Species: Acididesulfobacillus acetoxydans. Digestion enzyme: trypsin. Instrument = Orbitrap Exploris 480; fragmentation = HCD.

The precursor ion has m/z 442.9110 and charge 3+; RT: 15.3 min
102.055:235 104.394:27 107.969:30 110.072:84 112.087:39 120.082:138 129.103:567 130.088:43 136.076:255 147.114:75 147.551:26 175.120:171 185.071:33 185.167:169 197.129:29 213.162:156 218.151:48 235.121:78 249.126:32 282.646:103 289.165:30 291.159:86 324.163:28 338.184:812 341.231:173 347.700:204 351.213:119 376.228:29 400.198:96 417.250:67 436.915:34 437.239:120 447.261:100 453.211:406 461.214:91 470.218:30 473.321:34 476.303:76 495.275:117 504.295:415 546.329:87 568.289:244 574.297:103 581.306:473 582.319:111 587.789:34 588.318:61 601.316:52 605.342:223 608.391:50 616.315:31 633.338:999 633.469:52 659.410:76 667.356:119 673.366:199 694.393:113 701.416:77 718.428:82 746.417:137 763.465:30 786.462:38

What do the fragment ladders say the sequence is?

Converting the precursor at m/z 442.9110 (3+) to neutral mass gives 1325.711 Da.

The y series is read from the C-terminus and starts from water plus a proton (19.018):
y1 175.120: +156.102 = R
y2 338.184: +163.064 = Y
y3 453.211: +115.027 = D
y4 581.306: +128.095 = K
y5 694.393: +113.087 = L/I
Last y ion to MH+: 632.33 = an open gap

b-ion ladder, read starting at the N-terminus, from a single proton (1.007):
b? 341.231: +340.224 = an open gap
b? 504.295: +163.064 = Y
b? 633.338: +129.043 = E
b? 746.417: +113.079 = L/I

The steps fix (340.224 Da)YELKDYR, where a mass stands for residues that they leave open. L is written for L/I.

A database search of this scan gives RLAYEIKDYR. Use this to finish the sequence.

- RLA: calculated 340.222, observed 340.224
The whole peptide comes to 1325.709 Da, against 1325.711 measured.

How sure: 0.99
Fragment assignments:
102.055  imm. E
112.087  imm. R-NH3
136.076  imm. Y
175.120  y1+
282.646  y4-NH3++
291.159  y4++
338.184  y2+
341.231  b3+
347.700  y5++
437.239  prec-NH3+++
453.211  y3+
476.303  a4+
495.275  b8++
504.295  b4+
568.289  b9-NH3++
581.306  y4+
605.342  a5+
616.315  b5-NH3+
633.338  b5+
694.393  y5+
718.428  a6+
746.417  b6+
Probable second peptide in the scan: RAGDPAVLVASAAK [z=3] - y1+ 147.114, y2+ 218.151, b4+ 400.198, y5+ 447.261, y6+ 546.329, y7+ 659.410, b7+ 667.356